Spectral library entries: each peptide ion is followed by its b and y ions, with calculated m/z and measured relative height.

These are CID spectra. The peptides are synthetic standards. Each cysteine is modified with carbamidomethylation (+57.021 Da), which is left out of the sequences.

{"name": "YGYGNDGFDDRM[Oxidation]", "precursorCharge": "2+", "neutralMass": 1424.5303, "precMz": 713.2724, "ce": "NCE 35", "mzs": [756.298, 603.230, 437.181, 1042.389, 552.208, 670.247, 989.364, 871.325, 630.749, 631.741, 985.368, 699.277, 322.154, 1260.492, 555.220, 384.155, 1104.391, 493.188, 874.337, 441.177, 521.698, 1205.453, 221.092, 1262.474, 436.166, 727.268], "intensities": [1000, 901, 789, 704, 690, 507, 493, 380, 310, 310, 282, 253, 239, 169, 155, 127, 127, 113, 85, 56, 56, 56, 42, 42, 28, 14], "label": ["y6", "y10^2+", "y3", "y9", "y4", "b6", "b9", "y7", "b11^2+", "y11^2+", "y8", "y5", "y2", "b11", "b5", "b3", "b10", "y8^2+", "b8", "b4", "y9^2+", "y10", "b2", "y11", "y7^2+", "b7"]}

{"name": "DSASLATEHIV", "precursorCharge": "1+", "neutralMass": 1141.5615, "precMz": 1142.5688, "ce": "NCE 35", "mzs": [1025.490, 912.406, 1027.542, 368.229, 598.320, 669.357, 775.347, 869.473, 497.272, 782.441, 940.510], "intensities": [1000, 580, 110, 50, 40, 40, 30, 30, 20, 20, 20], "label": ["b10", "b9", "y10", "y3", "y5", "y6", "b8", "y8", "y4", "y7", "y9"]}

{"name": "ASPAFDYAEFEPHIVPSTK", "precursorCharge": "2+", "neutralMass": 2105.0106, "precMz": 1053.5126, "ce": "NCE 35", "mzs": [974.478, 878.509, 1674.780, 432.245, 1154.620, 1354.700, 1575.711, 1283.663, 1007.552, 531.314, 1517.763, 1228.516, 952.405, 1632.790, 890.433, 1099.473, 752.325, 823.362, 1462.627, 644.398, 781.457, 1017.994, 474.235, 589.262, 980.460, 1779.859, 335.193, 759.385, 816.899, 837.894, 925.952, 327.166, 731.817, 886.420], "intensities": [1000, 800, 640, 540, 370, 310, 300, 290, 280, 270, 270, 240, 130, 110, 100, 90, 70, 70, 60, 40, 40, 40, 30, 30, 30, 30, 20, 20, 20, 20, 20, 10, 10, 10], "label": ["y17^2+", "y8", "b15", "y4", "y10", "y12", "b14", "y11", "y9", "y5", "y13", "b11", "b9", "y14", "y15^2+", "b10", "b7", "b8", "b13", "y6", "y7", "y18^2+", "b5", "b6", "b18^2+", "y15", "y3", "y13^2+", "y14^2+", "b15^2+", "y16^2+", "b4", "b13^2+", "b16^2+"]}

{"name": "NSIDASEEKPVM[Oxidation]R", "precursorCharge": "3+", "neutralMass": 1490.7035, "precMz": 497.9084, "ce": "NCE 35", "mzs": [589.280, 645.822, 646.370, 531.766, 689.338, 315.166, 202.082, 388.210, 518.276, 452.731, 259.641], "intensities": [1000, 530, 400, 130, 80, 70, 60, 60, 60, 20, 10], "label": ["y10^2+", "y11^2+", "y5", "y9^2+", "y12^2+", "b3", "b2", "y6^2+", "y4", "y7^2+", "y4^2+"]}

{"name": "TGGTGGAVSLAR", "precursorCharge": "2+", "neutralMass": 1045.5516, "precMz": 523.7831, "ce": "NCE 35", "mzs": [730.421, 446.272, 545.341, 673.399, 616.378, 444.749, 502.226, 317.146, 831.468, 359.240, 601.294, 246.156, 888.490, 473.259, 216.098, 159.076, 175.119, 374.167, 416.238, 431.188, 688.326, 801.410, 872.447, 365.714, 945.511], "intensities": [1000, 758, 576, 535, 252, 212, 202, 172, 172, 151, 141, 131, 131, 111, 91, 61, 51, 51, 40, 40, 40, 30, 30, 20, 20], "label": ["y8", "y4", "y5", "y7", "y6", "y10^2+", "b7", "b4", "y9", "y3", "b8", "y2", "y10", "y11^2+", "b3", "b2", "y1", "b5", "y9^2+", "b6", "b9", "b10", "b11", "y8^2+", "y11"]}

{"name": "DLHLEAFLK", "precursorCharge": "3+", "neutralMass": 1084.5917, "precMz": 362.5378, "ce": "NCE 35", "mzs": [429.248, 478.302, 304.656, 407.265, 239.655, 479.261, 260.197, 340.174, 204.136, 485.790, 147.113, 608.304, 229.118, 130.602, 679.341, 413.708, 183.592, 304.176, 470.250, 826.409], "intensities": [1000, 494, 400, 376, 212, 212, 200, 200, 165, 141, 129, 129, 94, 71, 71, 47, 35, 24, 24, 24], "label": ["y7^2+", "y4", "b5^2+", "y3", "y4^2+", "b4", "y2", "b6^2+", "y3^2+", "y8^2+", "y1", "b5", "b2", "y2^2+", "b6", "b7^2+", "b3^2+", "y5^2+", "b8^2+", "b7"]}